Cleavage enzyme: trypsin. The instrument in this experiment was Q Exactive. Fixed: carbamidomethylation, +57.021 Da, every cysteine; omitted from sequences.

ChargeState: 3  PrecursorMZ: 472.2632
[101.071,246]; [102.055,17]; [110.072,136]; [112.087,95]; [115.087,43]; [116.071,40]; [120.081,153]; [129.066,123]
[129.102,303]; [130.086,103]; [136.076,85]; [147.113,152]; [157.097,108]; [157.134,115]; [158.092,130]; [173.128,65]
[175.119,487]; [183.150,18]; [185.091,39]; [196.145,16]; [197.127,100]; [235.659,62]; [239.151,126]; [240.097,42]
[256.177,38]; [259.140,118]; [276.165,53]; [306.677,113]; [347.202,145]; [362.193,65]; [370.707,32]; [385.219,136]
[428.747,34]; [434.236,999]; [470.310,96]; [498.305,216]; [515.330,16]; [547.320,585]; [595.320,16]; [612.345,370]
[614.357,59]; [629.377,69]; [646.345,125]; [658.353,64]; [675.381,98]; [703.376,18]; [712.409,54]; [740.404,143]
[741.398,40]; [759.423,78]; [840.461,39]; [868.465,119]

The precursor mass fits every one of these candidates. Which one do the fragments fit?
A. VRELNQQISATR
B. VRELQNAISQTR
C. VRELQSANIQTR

Selected: A, VRELNQQISATR. Matches (b and y ions) = 15 for A, 9 for B and 6 for C.

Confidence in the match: 99%
Ions assigned:
101.07  Q immonium
102.06  E immonium
112.09  R-NH3 immonium
158.09  y1-NH3
175.12  y1
239.15  b2-NH3
256.18  b2
259.14  y2-NH3
276.17  y2
306.68  b5++
347.20  y3
362.19  b6-NH3++
370.71  b6++
385.22  b3
434.24  y4
470.31  a4
498.31  b4
547.32  y5
595.32  b5-NH3
612.35  b5
658.35  y11++
675.38  y6
712.41  a6
740.40  b6
868.47  b7